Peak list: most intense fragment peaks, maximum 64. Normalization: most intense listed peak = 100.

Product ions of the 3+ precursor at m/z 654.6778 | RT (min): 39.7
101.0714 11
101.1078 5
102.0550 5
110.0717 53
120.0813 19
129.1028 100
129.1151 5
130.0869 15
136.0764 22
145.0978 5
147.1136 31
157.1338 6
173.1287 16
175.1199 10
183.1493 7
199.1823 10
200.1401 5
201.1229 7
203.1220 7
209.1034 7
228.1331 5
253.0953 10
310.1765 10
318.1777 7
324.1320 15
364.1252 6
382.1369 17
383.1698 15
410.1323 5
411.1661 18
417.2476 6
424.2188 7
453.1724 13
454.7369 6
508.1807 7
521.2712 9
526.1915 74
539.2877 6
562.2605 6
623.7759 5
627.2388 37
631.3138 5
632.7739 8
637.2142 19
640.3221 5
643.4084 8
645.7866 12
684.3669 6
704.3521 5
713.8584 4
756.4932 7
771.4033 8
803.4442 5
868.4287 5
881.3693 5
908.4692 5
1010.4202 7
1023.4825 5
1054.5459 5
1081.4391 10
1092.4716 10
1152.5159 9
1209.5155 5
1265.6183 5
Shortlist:
1) KVNQNLLEDHSFINYK (confidence 0.99)
PTMs: none
Formula: C88H136N24O27
Theoretical neutral mass: 1961.0007 Da
Precursor error: +5.5 ppm
Share of listed intensity explained: 45%
Backbone bonds with an ion: 9 of 15
From protein: Aconitate hydratase, mitochondrial (ACO1, P19414)
Measured neutral mass: 1961.012 Da
Peak identities: 147.1136 [y1], 310.1765 [y2], 424.2188 [y3], 684.3669 [y5], 771.4033 [y6], 908.4692 [y7], 454.7369 [y7^2+], 1023.4825 [y8], 1152.5159 [y9], 1265.6183 [y10], 1054.5459 [b9], 129.1028 [y1-18], 130.0869 [y1-17], 631.3138 [b11-17^2+], 704.3521 [b12-18^2+], 101.1078 [a1], 364.1252 [internal-EDH-18], 382.1369 [internal-EDH], 101.0714 [immonium Q], 102.0550 [immonium E], 110.0717 [immonium H], 120.0813 [immonium F], 136.0764 [immonium Y]

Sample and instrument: The sample material stems from Saccharomyces cerevisiae. Cleavage enzyme: trypsin. MS2 fragmentation method: HCD.